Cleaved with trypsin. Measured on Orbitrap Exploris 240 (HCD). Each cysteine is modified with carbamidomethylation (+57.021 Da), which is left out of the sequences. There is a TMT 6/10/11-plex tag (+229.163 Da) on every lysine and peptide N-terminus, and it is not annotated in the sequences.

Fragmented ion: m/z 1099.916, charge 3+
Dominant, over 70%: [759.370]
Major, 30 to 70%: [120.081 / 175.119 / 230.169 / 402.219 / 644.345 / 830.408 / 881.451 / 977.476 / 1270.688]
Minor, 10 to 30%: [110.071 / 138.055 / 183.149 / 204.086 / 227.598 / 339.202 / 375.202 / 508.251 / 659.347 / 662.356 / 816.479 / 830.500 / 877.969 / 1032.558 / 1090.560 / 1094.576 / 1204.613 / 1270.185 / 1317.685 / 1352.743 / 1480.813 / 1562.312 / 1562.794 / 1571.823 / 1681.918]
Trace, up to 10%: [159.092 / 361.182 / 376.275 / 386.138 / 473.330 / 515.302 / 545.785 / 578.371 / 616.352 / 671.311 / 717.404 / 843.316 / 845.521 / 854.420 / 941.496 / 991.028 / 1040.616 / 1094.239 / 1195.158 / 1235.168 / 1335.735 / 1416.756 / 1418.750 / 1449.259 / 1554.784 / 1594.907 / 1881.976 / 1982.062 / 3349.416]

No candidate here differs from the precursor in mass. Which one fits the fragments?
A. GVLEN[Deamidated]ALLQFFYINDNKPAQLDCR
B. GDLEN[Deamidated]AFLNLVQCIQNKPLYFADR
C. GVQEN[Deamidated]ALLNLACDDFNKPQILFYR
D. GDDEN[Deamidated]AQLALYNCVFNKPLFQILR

Option: B; peptide: GDLEN[Deamidated]AFLNLVQCIQNKPLYFADR.

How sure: 0.99
Fragment matches: 120.081 (imm. F) | 175.119 (y1+) | 230.169 (cleaved tag) | 361.182 (y3+) | 375.202 (FLN internal) | 402.219 (b2+) | 508.251 (y4+) | 515.302 (b3+) | 616.352 (a4+) | 644.345 (b4+) | 671.311 (y5+) | 759.370 (b5+) | 830.408 (b6+) | 881.451 (y7+) | 941.496 (y13++) | 977.476 (b7+) | 991.028 (y14++) | 1090.560 (b8+) | 1094.239 (precursor-NH3+++) | 1094.576 (precursor-NH3+++ M+1) | 1204.613 (b9+) | 1270.185 (y19++) | 1317.685 (b10+) | 1335.735 (y9-NH3+) | 1352.743 (y9+) | 1416.756 (b11+) | 1480.813 (y10+) | 1562.312 (b23++) | 1881.976 (y13+)